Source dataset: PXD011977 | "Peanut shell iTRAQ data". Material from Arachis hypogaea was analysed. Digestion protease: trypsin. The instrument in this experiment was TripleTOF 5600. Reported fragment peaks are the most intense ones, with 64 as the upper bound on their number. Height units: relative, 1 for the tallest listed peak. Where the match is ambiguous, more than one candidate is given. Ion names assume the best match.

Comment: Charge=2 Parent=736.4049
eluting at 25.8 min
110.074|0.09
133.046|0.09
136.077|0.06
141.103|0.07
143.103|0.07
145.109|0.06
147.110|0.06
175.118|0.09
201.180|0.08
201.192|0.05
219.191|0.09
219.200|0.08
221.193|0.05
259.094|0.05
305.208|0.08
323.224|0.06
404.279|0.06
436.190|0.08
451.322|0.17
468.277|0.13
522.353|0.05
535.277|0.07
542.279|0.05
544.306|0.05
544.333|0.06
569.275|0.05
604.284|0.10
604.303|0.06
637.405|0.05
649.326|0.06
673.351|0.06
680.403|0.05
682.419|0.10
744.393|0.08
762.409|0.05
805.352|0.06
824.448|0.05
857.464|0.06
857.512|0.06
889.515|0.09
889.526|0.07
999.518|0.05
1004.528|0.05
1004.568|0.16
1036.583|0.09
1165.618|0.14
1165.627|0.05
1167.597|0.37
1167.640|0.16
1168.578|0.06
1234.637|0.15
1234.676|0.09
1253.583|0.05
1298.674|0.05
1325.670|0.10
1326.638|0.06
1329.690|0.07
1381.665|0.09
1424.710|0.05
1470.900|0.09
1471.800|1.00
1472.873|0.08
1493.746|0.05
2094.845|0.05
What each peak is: y1 +R = 175.118, y6 = 673.351, y7 +A = 744.393, y8 +L = 857.464, y9 +F = 1004.568, b1 +[iTRAQ8plex]-Y = 468.277, Imm-Y = 136.077, intact tag = 305.208
Peptide call: [iTRAQ8plex]-YFLAEAQVAR (confidence 90%)
Modifications: an iTRAQ 8-plex tag on the N-terminus | Elemental formula: C61[13C]7H106N17[15N]O18 | Theoretical neutral mass: 1470.8138 Da | Share of listed intensity explained: 12% | Cleavages seen: 5 of 9 | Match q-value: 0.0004 | Protein: 60S ribosomal export protein NMD3 (Ahy_B03g062945, A0A444ZVS1) | Organism: Arachis hypogaea | Neutral mass: 1470.795 Da | Residues the ladder does not order: E5-A9